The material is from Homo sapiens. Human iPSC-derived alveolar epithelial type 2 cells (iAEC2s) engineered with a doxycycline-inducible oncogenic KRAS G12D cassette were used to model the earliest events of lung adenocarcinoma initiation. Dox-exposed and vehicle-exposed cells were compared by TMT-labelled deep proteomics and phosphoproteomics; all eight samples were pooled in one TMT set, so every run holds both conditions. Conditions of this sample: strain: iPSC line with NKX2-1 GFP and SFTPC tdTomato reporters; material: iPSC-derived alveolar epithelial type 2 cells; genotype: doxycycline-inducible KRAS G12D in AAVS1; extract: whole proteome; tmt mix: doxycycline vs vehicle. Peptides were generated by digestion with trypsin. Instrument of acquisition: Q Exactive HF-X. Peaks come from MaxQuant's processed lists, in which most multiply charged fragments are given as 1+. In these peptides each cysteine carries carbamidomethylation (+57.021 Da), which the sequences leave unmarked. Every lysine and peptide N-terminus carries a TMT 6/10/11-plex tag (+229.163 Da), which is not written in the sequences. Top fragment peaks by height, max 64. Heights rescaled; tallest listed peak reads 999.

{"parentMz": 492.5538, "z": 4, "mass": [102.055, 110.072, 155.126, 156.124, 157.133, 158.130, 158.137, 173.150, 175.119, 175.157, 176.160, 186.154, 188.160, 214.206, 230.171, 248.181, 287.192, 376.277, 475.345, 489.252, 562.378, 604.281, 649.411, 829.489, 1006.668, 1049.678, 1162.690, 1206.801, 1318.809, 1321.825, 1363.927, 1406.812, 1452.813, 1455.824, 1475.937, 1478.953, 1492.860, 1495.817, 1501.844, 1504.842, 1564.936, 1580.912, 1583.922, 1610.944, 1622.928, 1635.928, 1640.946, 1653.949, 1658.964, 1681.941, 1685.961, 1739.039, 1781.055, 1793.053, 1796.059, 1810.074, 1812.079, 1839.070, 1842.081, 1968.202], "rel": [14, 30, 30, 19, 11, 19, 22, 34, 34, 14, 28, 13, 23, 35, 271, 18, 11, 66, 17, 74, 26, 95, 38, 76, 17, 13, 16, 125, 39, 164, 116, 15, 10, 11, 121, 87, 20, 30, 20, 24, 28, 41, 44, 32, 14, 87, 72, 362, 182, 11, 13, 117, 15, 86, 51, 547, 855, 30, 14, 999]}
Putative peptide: GSDDKKSSVK, 0.90
Mods: only the fixed ones
Precursor mass error: -0.5 ppm
Matched intensity: 15%
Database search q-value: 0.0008
From protein: Luc7-like protein 3 (LUC7L3, O95232)
Protein positions: 383-392
Protein's organism: Homo sapiens
What each peak is: 230.171 (whole tag); 287.192 (b1+); 376.277 (y1+); 475.345 (y2+); 489.252 (b3+); 562.378 (y3+); 604.281 (b4+); 649.411 (y4+); 1006.668 (y5+); 1363.927 (y6+); 1478.953 (y7+); 1492.860 (b8+)